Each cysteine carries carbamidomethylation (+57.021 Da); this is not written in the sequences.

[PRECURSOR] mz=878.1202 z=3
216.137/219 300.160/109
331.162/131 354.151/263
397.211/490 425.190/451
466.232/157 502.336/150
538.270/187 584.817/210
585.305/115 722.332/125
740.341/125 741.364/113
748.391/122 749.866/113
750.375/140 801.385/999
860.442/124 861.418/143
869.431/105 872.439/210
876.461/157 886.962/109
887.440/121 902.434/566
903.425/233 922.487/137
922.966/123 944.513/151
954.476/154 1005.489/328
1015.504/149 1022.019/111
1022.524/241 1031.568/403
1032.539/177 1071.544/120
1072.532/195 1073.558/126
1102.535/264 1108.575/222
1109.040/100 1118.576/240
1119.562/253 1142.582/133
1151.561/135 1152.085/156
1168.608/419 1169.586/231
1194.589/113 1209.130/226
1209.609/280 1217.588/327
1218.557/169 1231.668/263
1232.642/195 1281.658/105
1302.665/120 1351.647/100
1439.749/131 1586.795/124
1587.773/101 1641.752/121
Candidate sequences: {"SKDSATAQAWFSAIHSNVNDLLTR": "99%"}
Modified residues: none | Formula: C114H178N34O38 | Intensity explained: 32% | Bonds covered: 12 of 23 | From protein: Beta-1-syntrophin (SNTB1, Q13884) | Neutral mass: 2631.339 Da | Residues whose order the peaks leave open: S1-K2, S4-A5, A7-Q8, W10-F11, S12-A13, N17-D20, L21-R24
Fragment ions:
216.137: b2
331.162: b3
502.336: y4
584.817: y10++
801.385: b15++
872.439: p-NH3+++
886.962: y15++
922.487: y16++
944.513: y8
1022.019: y18++
1022.524: y18++ isotope
1031.568: y9
1072.532: y19++
1142.582: y21-H2O++
1151.561: y21++
1168.608: y10
1351.647: b13
1439.749: y13

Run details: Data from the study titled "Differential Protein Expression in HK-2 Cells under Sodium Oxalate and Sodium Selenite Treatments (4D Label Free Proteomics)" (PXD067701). Organism: Homo sapiens. Experimental condition: strain: HK-2; material: cells. Digestion protease: trypsin. The measurements used Q Exactive as the mass spectrometer and HCD for fragmentation.